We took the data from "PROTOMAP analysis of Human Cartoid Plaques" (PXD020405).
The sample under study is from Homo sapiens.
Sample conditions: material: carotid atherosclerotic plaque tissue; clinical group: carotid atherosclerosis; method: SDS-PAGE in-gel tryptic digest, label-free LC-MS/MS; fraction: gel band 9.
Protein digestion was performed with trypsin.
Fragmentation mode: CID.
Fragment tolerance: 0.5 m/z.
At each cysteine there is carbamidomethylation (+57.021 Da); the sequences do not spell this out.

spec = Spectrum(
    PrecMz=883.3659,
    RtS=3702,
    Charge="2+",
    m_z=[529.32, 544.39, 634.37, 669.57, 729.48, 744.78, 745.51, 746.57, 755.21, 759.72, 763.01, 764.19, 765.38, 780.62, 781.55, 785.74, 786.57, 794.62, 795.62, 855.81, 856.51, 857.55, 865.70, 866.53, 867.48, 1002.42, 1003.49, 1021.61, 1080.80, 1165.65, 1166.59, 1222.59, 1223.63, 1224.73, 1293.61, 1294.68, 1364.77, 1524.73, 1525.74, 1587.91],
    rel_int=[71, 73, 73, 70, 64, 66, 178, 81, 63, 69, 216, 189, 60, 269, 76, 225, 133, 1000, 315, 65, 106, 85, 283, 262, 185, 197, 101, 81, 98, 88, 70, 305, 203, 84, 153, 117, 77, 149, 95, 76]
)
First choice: IQCAAGYEQSEHNVC, probability 0.99
Modifications: only the fixed ones | Monoisotopic mass: 1764.7196 Da | Precursor error: -1.3 ppm | Intensity explained: 54% | Bonds covered: 9 of 14 | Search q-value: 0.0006 | Source protein: EGF-containing fibulin-like extracellular matrix protein 1 (EFEMP1, Q12805) | Organism: Homo sapiens | Peptide ends: one end was not made by the enzyme | Order not shown by the fragments: I1-Q2, E8-Q9, S10-E11, H12-V14
Assigned peaks: 794.62 b(14)++, 1222.59 y(10), 763.01 y(13)++, 1223.63 y(10) M+1, 1002.42 y(8), 745.51 y(6), 1293.61 y(11), 1524.73 y(13), 1294.68 y(11) M+1, 856.51 y(7)-NH3, 1525.74 y(13) M+1, 1165.65 y(9), 746.57 y(6) M+1, 1021.61 b(9), 1364.77 y(12), 1587.91 b(14), 544.39 b(5), 529.32 y(4), 1166.59 y(9) M+1